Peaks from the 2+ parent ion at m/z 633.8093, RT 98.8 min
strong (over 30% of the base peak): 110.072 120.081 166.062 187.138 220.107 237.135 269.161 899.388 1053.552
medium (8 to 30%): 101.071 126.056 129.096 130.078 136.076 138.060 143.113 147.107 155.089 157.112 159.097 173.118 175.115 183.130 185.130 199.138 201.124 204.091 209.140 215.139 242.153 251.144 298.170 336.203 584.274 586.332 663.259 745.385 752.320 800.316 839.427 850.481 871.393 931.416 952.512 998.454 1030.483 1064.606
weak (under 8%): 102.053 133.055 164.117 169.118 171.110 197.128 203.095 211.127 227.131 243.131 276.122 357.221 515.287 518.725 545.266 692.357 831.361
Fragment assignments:
- 269.161: y2
- 931.416: y8
- 1030.483: y9
- 584.274: y10++
- 237.135: b2
- 336.203: b3
- 752.320: b7
- 899.388: b8
- 998.454: b9
- 209.140: a2
- 871.393: a8
- 102.053: E immonium
- 110.072: H immonium
- 120.081: F immonium
Top candidate: VHVGDEDFVHL (0.99)
Modifications: none
Formula: C57H83N15O18
Monoisotopic mass: 1265.6041 Da
Mass error: -0.0 ppm
Explained intensity: 42%
Cleavages seen: 6 of 10
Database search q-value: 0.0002
Observed mass: 1265.604 Da
Specificity: one end was not made by the enzyme
Order not shown by the fragments: G4-D7, H10-L11

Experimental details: Sample species: Homo sapiens. Recorded for this sample: material: saliva. Proteolysis was carried out with trypsin. The mass spectrometer used for acquisition was Q Exactive.